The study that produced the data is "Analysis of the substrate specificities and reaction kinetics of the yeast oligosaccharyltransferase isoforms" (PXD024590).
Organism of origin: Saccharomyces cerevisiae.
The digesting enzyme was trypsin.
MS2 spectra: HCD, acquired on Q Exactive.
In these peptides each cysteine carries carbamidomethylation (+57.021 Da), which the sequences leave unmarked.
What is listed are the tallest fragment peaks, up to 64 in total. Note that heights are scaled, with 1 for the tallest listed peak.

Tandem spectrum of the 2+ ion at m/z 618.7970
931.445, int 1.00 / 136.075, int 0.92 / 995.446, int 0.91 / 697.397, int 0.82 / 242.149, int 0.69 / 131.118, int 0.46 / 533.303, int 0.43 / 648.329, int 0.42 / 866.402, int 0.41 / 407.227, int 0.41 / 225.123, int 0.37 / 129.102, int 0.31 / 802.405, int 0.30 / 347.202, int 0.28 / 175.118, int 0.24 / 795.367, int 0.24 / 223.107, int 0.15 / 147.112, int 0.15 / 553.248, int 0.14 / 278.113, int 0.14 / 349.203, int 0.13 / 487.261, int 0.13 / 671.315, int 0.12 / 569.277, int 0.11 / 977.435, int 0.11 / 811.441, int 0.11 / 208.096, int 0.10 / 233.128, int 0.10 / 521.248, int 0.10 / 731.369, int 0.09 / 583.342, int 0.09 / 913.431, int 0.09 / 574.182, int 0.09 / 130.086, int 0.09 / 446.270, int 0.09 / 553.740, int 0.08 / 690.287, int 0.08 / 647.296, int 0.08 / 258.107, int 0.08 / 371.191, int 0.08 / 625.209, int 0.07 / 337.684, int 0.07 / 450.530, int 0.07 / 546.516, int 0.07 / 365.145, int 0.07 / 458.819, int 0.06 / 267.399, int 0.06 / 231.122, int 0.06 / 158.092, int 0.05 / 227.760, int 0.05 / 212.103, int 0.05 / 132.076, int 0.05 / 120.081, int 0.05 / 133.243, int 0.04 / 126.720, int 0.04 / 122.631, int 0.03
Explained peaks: 175.118 (y1) | 347.202 (y3) | 446.270 (y4) | 533.303 (y5) | 648.329 (y6) | 795.367 (y7) | 866.402 (y8) | 995.446 (y9) | 242.149 (b2) | 371.191 (b3) | 158.092 (y1-NH3) | 731.369 (y7-CH4SO) | 802.405 (y8-CH4SO) | 931.445 (y9-CH4SO) | 977.435 (y9-H2O) | 553.248 (y10-H2O(2+)) | 553.740 (y10-NH3(2+)) | 225.123 (b2-NH3)
Candidate: IQEAM[Oxidation]DSVATR
Confidence in the match: very high
Chemical formula: C49H85N15O20S | Theoretical neutral mass: 1235.5816 Da | Backbone bonds with an ion: 8 of 10 | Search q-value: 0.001 | From protein: Phosphatidylethanolamine N-methyltransferase (CHO2, P05374) | Residues: 640-650 | Measured neutral mass: 1235.579 Da | Peptide ends: one end was not made by the enzyme | Residues the ladder does not order: I1-Q2, A9-T10